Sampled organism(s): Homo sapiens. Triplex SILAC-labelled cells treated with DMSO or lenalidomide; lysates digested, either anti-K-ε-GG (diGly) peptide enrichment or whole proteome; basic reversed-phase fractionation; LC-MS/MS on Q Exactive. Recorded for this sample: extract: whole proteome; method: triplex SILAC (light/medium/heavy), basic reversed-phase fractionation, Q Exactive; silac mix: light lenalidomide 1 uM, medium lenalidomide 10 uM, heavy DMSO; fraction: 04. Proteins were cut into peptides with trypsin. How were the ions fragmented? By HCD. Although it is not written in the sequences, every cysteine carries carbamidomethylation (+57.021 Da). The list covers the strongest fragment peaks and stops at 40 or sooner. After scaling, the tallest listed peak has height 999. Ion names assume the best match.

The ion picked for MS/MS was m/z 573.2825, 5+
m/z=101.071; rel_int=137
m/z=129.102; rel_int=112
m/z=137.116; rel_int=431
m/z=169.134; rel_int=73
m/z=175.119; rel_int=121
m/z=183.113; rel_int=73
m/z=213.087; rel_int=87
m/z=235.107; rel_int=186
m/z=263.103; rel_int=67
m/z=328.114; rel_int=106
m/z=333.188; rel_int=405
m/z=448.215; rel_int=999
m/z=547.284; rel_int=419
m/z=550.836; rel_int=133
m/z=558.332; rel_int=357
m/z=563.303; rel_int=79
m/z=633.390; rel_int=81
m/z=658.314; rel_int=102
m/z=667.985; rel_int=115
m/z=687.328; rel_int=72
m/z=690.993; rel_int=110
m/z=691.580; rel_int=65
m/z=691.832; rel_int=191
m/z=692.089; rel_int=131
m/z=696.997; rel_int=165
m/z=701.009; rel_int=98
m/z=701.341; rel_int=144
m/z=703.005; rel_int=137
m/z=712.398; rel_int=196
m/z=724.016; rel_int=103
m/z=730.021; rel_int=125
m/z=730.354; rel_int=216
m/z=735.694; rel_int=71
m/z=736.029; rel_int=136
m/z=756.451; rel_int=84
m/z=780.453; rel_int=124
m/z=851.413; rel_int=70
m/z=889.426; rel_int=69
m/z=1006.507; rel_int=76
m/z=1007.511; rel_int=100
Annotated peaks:
101.071,imm Q
169.134,a2
175.119,y1
328.114,internal-PDD
333.188,y3
448.215,y4
547.284,y5
658.314,y6-NH3
701.009,b19^3+
701.341,b19^3+ iso1
730.021,b20^3+
730.354,b20^3+ iso1
889.426,y24^3+
Shortlist:
1. VPDDIYKTHLENNRFGGSGSQVDSAR [0.90]
Formula: C121H188N38O43
Mass error: +2.4 ppm
Matched intensity: 46%
Bonds covered: 7 of 25
Order not shown by the fragments: V1-P2, D3-G19, S24-A25